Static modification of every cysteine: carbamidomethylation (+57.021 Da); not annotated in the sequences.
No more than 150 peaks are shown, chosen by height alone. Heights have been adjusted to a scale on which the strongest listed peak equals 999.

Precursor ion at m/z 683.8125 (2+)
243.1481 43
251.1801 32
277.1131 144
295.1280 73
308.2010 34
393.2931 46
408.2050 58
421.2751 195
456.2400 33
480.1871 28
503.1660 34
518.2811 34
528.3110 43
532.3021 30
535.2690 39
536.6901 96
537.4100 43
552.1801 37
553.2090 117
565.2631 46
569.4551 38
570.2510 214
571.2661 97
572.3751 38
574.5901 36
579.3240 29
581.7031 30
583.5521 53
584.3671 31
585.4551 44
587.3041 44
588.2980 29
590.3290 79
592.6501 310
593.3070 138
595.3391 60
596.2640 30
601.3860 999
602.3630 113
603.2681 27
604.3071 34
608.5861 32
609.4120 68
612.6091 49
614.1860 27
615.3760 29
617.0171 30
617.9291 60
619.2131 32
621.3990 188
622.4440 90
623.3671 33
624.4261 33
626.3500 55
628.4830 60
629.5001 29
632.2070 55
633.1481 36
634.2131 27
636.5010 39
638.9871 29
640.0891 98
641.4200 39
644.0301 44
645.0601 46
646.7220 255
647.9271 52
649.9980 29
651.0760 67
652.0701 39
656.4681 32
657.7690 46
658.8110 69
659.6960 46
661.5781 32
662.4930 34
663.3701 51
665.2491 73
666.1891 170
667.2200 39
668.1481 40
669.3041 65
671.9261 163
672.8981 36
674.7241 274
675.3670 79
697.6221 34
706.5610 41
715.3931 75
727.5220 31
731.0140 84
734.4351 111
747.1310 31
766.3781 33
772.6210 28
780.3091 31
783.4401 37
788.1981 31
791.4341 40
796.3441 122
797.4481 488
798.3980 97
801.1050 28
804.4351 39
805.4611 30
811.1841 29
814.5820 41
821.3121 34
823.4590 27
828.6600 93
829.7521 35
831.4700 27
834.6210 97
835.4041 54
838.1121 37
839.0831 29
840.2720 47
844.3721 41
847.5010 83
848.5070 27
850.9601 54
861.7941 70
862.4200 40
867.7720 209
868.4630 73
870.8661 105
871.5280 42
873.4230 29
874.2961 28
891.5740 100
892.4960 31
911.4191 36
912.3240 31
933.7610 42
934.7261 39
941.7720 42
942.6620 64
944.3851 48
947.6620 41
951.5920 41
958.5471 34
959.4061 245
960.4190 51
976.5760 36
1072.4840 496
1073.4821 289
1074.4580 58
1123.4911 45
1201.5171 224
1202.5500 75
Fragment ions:
295.1280,y2 +EF
408.2050,y3 +L
571.2661,y4 +Y
911.4191,y7 +NPE
1123.4911,y9 +PD
570.2510,b5
796.3441,b7 +PE
959.4061,b8 +Y
1072.4840,b9 +L
1201.5171,b10 +E
277.1131,y2-H2O
553.2090,b5-NH3
960.4190,b8 M+1
1073.4821,b9 M+1
Best hit: KDPDNPEYLEF - 99%
Modifications: none; Matched intensity: 19%; Backbone bonds with an ion: 7 of 10; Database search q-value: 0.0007; Protein's organism: Homo sapiens; Neutral mass: 1365.610 Da

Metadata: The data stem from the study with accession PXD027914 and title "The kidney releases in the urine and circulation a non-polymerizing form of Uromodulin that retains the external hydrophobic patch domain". Derived from Homo sapiens. Experimental condition: method: Orbitrap Fusion Lumos, chymotrypsin digest, CID. The proteins were cleaved with chymotrypsin. Peptide fragmentation: CID.